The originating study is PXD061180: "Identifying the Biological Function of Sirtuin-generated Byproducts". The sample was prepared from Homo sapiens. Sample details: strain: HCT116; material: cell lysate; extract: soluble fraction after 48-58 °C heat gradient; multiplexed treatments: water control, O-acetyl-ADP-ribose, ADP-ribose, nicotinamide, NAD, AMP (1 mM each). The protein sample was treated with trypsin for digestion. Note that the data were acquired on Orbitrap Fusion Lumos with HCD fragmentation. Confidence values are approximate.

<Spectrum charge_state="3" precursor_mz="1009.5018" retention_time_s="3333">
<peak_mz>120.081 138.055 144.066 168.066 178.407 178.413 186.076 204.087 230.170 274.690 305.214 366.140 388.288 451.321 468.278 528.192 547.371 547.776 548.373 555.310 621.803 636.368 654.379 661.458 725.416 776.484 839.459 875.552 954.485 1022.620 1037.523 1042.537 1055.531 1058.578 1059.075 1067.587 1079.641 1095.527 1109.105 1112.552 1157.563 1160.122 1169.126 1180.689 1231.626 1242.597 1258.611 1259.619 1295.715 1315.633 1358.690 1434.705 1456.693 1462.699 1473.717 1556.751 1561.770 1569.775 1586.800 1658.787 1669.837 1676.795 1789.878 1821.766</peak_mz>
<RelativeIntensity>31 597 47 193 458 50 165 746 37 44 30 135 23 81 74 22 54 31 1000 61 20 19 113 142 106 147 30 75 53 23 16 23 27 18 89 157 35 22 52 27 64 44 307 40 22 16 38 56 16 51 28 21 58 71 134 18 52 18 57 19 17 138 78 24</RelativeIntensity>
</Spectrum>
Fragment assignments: 548.373 y2; 204.087 oxonium HexNAc; 138.055 oxonium HexNAc fragment; 1169.126 Y1^2; 168.066 oxonium HexNAc-2H2O; 186.076 oxonium HexNAc-H2O; 1067.587 Y0^2; 776.484 y4; 661.458 y3; 366.140 oxonium HexHexNAc; 1473.717 b11; 654.379 b3; 725.416 b4; 451.321 y1; 875.552 y5; 468.278 b1; 555.310 b2; 1456.693 b11-NH3; 1586.800 b12; 1259.619 b9; 954.485 b6; 144.066 oxonium HexNAc fragment; 274.690 y2^2; 1180.689 y8; 1079.641 y7; 120.081 immonium F; 305.214 cleaved tag; 839.459 b5; 1358.690 b10; 1055.531 b7; 1112.552 b8; 1022.620 y6; 1095.527 b8-NH3; 1231.626 a9; 528.192 oxonium Hex2HexNAc; 636.368 b3-H2O; 1569.775 b12-NH3; 1242.597 b9-NH3; 1295.715 y9; 1037.523 b7-H2O
Interpretation: [+304.2071]-YSVAN[+892.3172]DTGFVDIPK[+304.2071]
Estimated confidence: 90%
Not ruled out: none in contention
Chemical formula: C119[13C]14H210N20[15N]4O54; Precursor mass error: +2.0 ppm; Bonds covered: 13 of 13; Species: Homo sapiens; Neutral mass: 3025.484 Da